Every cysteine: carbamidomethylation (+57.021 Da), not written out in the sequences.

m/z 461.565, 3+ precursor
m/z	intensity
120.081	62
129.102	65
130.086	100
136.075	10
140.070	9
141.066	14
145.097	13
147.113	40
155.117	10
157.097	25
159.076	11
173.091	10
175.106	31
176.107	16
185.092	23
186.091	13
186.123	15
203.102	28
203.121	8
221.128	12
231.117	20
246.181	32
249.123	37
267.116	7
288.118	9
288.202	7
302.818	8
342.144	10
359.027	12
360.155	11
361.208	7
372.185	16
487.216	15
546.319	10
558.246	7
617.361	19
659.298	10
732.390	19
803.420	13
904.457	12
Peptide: TTEFTADAGKDVK (99%)
PTMs: none
Chemical formula: C59H95N15O23
Intensity explained: 72%
Bond coverage: 9 of 12
Protein: Flagellin (fliC1, B4EYK5)
Position in protein: 256-268
Species: Proteus mirabilis
Order not shown by the fragments: E3-F4, G9-K10
Ion assignments: F immonium = 120.081; y1-18 = 129.102; y1-17 = 130.086; internal TA-28 = 145.097; y1 = 147.113; internal TA = 173.091; a2 = 175.106; b2-18 = 185.092; internal GK = 186.123; b2 = 203.102; internal FT-28 = 221.128; y2 = 246.181; internal FT = 249.123; internal TAD = 288.118; y3 = 361.208; internal DAGK = 372.185; y5 = 546.319; y6 = 617.361; y7 = 732.390; y8 = 803.420; y9 = 904.457

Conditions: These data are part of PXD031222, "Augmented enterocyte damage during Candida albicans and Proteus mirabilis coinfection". The study covers Candida albicans and Proteus mirabilis HI4320. Experimental condition: strain: HI4320; medium: KBM cell culture medium; treatment: none (unconditioned medium); time: 5 h. The proteins were cleaved with trypsin. Measured on Q Exactive HF.